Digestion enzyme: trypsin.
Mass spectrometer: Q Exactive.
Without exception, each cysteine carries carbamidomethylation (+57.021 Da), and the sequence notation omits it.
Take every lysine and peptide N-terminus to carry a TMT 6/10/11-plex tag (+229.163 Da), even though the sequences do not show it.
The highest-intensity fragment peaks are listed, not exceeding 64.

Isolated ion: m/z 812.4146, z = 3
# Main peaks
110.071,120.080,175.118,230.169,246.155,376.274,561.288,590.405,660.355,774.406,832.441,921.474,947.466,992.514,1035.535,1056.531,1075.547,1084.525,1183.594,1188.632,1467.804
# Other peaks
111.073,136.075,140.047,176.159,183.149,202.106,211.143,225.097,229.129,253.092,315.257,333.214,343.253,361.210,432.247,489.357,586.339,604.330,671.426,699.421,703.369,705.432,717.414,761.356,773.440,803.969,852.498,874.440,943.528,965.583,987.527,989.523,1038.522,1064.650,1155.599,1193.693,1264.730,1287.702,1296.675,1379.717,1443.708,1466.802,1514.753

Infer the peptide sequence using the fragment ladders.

For the precursor at m/z 812.4146 in charge state 3+, the neutral mass is 2434.222 Da.

From the C-terminus, the y series, with water plus one proton (19.018) as its origin:
y1 175.118: +156.100 = R
y2 246.155: +71.037 = A
y(n) 703.369: +457.214 = an unread stretch
y(n) 774.406: +71.037 = A
y(n) 921.474: +147.068 = F
y(n) 992.514: +71.040 = A
End of the y ladder to MH+: 1442.72 = an unread stretch

b series, N-terminal residue first, counted from a proton (1.007):
b1 343.253: +342.246 = L/I with the terminal +229.16
b3 604.330: +261.077 = a gap, perhaps C(+57.02) + T, or M(+15.99) + N
b4 717.414: +113.084 = L/I
b5 832.441: +115.027 = D
b6 947.466: +115.025 = D
b7 1084.525: +137.059 = H
b8 1183.594: +99.069 = V
b9 1296.675: +113.081 = L/I
b10 1443.708: +147.033 = M(+15.99)
b11 1514.753: +71.045 = A

That gives L<gap 261.077>LDDHVLM(ox)AFA<gap 457.214>AR; these steps do not settle the rest. L = Leu or Ile.

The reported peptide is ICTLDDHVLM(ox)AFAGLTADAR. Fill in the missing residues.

The gap of 261.077 is C(cam)T, calculated 261.078.
The gap of 457.214 is GLTAD, calculated 457.217.
Peptide mass: 2434.219 Da (calculated).

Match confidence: 99%
Assigned peaks: 110.071: imm H, 947.466: b6, 246.155: y2, 1084.525: b7, 1056.531: a7, 230.169: tag ion, 832.441: b5, 1188.632: y12-CH4SO, 1183.594: b8, 120.080: imm F, 992.514: y10, 175.118: y1, 1075.547: y11-CH4SO, 921.474: y9, 774.406: y8, 703.369: y7, 1296.675: b9, 604.330: b3, 343.253: b1, 1155.599: a8, 225.097: internal DH-CO, 111.073: imm H 13C, 1379.717: b10-CH4SO, 253.092: internal DH, 1443.708: b10, 717.414: b4, 1287.702: y13-CH4SO, 1514.753: b11, 229.129: y2-NH3, 315.257: a1